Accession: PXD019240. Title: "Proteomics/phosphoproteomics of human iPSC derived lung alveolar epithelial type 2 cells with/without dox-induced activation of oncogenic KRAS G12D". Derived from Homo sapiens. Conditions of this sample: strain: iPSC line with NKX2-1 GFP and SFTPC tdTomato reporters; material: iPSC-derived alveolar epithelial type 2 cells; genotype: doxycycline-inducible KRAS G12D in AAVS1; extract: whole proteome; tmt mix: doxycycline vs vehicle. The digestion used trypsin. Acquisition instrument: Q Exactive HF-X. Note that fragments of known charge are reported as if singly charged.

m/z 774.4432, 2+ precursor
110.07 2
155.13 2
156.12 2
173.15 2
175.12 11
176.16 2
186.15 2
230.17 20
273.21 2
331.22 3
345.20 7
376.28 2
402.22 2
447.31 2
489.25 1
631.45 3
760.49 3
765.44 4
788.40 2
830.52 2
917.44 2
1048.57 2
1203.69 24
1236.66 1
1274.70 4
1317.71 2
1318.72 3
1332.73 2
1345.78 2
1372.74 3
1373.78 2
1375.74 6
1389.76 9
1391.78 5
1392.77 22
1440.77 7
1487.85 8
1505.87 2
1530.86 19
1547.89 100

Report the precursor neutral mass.
Applying (m/z − 1.00728) × 2 yields 1546.872 Da.

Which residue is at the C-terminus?
The residue is arginine (R).

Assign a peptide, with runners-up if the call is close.
(+229.16)-DGSGLEEK(+229.16)VR, 99%

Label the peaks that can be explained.
175.12 is y1; 631.45 is y3; 760.49 is y4; 1203.69 is y9; 345.20 is b1; 402.22 is b2; 489.25 is b3; 788.40 is b6; 917.44 is b7; 1274.70 is b8; 1373.78 is b9; 1345.78 is a9; 765.44 is p-H2O^2+; 1547.89 is p; 230.17 is tag ion

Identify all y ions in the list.
y1, y3, y4 and y9.

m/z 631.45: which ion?
Assignment for m/z 631.45: y3, i.e. the last 3 residues (KVR), charge 1+.

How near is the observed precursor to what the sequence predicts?
Theoretical m/z = 774.4433, thus error = -0.1 ppm.

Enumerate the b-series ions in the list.
b1, b2, b3, b6, b7, b8 and b9.